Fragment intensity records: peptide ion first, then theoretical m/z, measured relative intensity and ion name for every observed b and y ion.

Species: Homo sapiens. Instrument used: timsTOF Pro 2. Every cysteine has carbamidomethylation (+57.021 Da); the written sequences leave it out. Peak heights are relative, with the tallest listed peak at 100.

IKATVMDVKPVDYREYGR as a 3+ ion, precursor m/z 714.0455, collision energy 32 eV
242.186	58	b2
313.223	47	b3
414.271	38	b4
422.209	97	y6^2
513.340	26	b5
524.246	25	y4
577.783	32	y9^2
641.831	41	y10^2
644.380	63	b6
680.347	24	y5
691.365	88	y11^2
748.878	92	y12^2
759.407	23	b7
814.398	100	y13^2
843.411	34	y6
858.475	48	b8
863.933	31	y14^2
914.457	50	y15^2
949.975	83	y16^2
986.570	28	b9
1014.023	37	y17^2
1057.506	41	y8
1154.559	24	y9
1182.692	10	b11
1297.718	23	b12

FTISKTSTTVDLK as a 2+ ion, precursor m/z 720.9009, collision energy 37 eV
260.197	39	y2
375.224	57	y3
449.239	100	b4
474.292	47	y4
575.340	31	y5
577.334	75	b5
676.388	59	y6
678.382	39	b6
763.420	98	y7
864.467	68	y8
866.462	89	b8
967.509	49	b9
992.562	70	y9
1066.578	57	b10
1079.594	45	y10
1181.605	77	b11
1192.678	37	y11
1293.726	32	y12
1294.689	95	b12

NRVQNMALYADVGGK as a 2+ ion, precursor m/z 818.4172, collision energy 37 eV
475.251	68	y5
498.278	63	b4
612.321	42	b5
709.352	100	y7
927.483	20	b8
1276.610	52	b11

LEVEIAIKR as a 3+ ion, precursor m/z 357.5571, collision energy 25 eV
243.134	22	b2
244.171	12	y4^2
303.214	19	y2
342.202	17	b3
414.769	9	y7^2
416.298	47	y3
471.245	10	b4
487.335	100	y4
600.419	96	y5
729.462	96	y6
828.530	12	y7

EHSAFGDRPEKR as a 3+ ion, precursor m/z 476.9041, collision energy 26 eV
267.109	9	b2
343.209	18	y5^2
425.178	4	b4
429.233	22	y7^2
432.257	10	y3
499.228	34	b9^2
502.767	17	y8^2
529.309	24	y4
538.286	19	y9^2
572.246	7	b5
581.802	100	y10^2
650.331	15	y11^2
997.449	13	b9

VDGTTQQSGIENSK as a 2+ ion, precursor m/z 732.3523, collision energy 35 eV
348.188	54	y3
474.219	27	b5
477.230	89	y4
590.314	24	y5
602.278	55	b6
647.336	57	y6
730.337	81	b7
734.368	29	y7
817.369	84	b8
862.427	27	y8
987.474	28	b10
990.485	100	y9
1091.533	16	y10
1192.580	50	y11
1230.560	40	b12

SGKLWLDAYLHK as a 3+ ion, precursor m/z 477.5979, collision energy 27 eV
373.695	71	y6^2
386.240	41	b4
397.256	45	y3
560.319	10	y4
572.319	54	b5
579.819	100	y9^2
631.356	17	y5
685.403	44	b6
746.383	28	y6
859.467	39	y7
871.467	42	b8

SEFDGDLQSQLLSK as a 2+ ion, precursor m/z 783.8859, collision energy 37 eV
234.145	42	y2
347.229	38	y3
364.150	59	b3
460.313	61	y4
479.177	59	b4
536.199	29	b5
588.372	46	y5
651.226	58	b6
675.404	28	y6
764.310	8	b7
803.462	100	y7
892.368	62	b8
916.546	85	y8
1031.573	44	y9
1088.595	28	y10
1203.622	51	y11
1220.543	35	b11
1350.690	26	y12

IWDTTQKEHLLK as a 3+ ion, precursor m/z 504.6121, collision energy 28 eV
260.197	23	y2
510.340	21	y4
549.319	31	y9^2
570.278	30	b9^2
606.833	100	y10^2
639.382	22	y5
683.362	46	b11^2
699.872	84	y11^2
745.352	22	b6
767.477	40	y6
895.536	29	y7
996.584	25	y8
1097.631	24	y9
1139.548	15	b9
1212.658	41	y10
1252.632	20	b10

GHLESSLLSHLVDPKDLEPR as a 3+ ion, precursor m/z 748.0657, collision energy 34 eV
308.172	69	b3
419.227	78	b8^2
514.298	59	y4
524.246	88	b5
587.814	71	b11^2
629.325	58	y5
637.349	99	b12^2
694.862	10	b13^2
703.375	73	y12^2
724.362	53	b7
837.446	87	b8
854.473	59	y7
859.975	97	y15^2
903.491	71	y16^2
924.479	68	b9
968.013	73	y17^2
969.500	56	y8
986.013	64	b18^2
1024.555	100	y18^2
1068.568	29	y9
1181.652	39	y10

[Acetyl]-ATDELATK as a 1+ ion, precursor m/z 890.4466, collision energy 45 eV
215.103	32	b2
319.198	48	y3
330.130	14	b3
432.282	42	y4
459.172	41	b4
561.324	10	y5
572.256	100	b5
643.293	48	b6
676.351	28	y6
744.341	62	b7
777.399	12	y7

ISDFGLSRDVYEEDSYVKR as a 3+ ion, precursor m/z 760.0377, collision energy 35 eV
201.123	45	b2
303.214	32	y2
316.150	41	b3
402.282	45	y3
463.219	17	b4
520.240	41	b5
565.346	32	y4
594.780	56	y9^2
633.324	58	b6
644.314	45	y10^2
652.378	54	y5
767.405	33	y6
823.394	38	y13^2
879.936	60	y14^2
896.447	5	y7
908.447	45	y15^2
981.981	85	y16^2
991.484	21	b9
1025.490	25	y8
1039.495	100	y17^2
1052.497	41	b18^2
1083.011	76	y18^2
1090.553	14	b10
1188.553	27	y9
1402.649	16	y11